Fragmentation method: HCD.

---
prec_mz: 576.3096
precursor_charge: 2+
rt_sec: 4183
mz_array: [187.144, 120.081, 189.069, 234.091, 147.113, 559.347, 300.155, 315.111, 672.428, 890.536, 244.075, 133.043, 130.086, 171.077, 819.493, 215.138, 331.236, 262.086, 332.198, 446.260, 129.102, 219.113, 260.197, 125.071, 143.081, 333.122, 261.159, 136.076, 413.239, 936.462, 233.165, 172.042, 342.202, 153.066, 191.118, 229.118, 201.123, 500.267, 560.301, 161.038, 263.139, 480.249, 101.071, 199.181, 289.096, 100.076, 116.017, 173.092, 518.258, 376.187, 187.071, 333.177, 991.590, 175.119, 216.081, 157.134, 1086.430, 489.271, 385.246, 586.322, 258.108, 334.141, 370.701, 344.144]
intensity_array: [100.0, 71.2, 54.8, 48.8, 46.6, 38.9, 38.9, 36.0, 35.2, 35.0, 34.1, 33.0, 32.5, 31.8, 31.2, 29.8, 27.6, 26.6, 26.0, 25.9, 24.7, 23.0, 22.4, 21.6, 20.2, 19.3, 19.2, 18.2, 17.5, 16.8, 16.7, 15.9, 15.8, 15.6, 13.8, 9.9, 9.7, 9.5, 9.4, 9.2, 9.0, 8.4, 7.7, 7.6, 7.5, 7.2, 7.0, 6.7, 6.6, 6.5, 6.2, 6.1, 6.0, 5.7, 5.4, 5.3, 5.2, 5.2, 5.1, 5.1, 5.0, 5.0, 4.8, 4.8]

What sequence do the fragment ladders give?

With m/z 576.3096 and charge 2+, the precursor has a neutral mass of 1150.605 Da.

Start at 19.018 (water plus a proton) and follow the y series from the C-terminus:
y1 147.113: +128.095 = K
y2 260.197: +113.084 = L/I
y3 331.236: +71.039 = A
y4 446.260: +115.024 = D
y5 559.347: +113.087 = L/I
y6 672.428: +113.081 = L/I
y7 819.493: +147.065 = F
y8 890.536: +71.043 = A
y9 991.590: +101.054 = T
The last y ion falls 160.02 short of MH+, which corresponds to C(+57.02)

b series, read from the N-terminus, starting from a proton (1.007):
b2 262.086: +261.079 = perhaps C(+57.02) + T, or M(+15.99) + N (order unknown)
b3 333.122: +71.036 = A

The peptide in the match is C[Carbamidomethyl]TAFLLDALK, at 1150.606 Da by calculation. The masses do not tell L from I, so that choice is not read from the ladders.

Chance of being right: 99%
Fragment matches:
m/z 120.081: immonium F
m/z 234.091: a2
m/z 147.113: y1
m/z 559.347: y5
m/z 300.155: int. LDA
m/z 315.111: b3-18
m/z 672.428: y6
m/z 890.536: y8
m/z 244.075: b2-18
m/z 133.043: a1
m/z 130.086: y1-17
m/z 819.493: y7
m/z 331.236: y3
m/z 262.086: b2
m/z 332.198: int. AFL
m/z 446.260: y4
m/z 129.102: y1-18
m/z 219.113: int. AF
m/z 260.197: y2
m/z 333.122: b3
m/z 261.159: int. FL
m/z 413.239: int. LLDA
m/z 233.165: int. FL-28
m/z 342.202: int. LLD
m/z 191.118: int. AF-28
m/z 229.118: int. LD
m/z 201.123: int. LD-28
m/z 173.092: int. TA
m/z 187.071: int. DA
m/z 991.590: y9
m/z 489.271: int. FLLD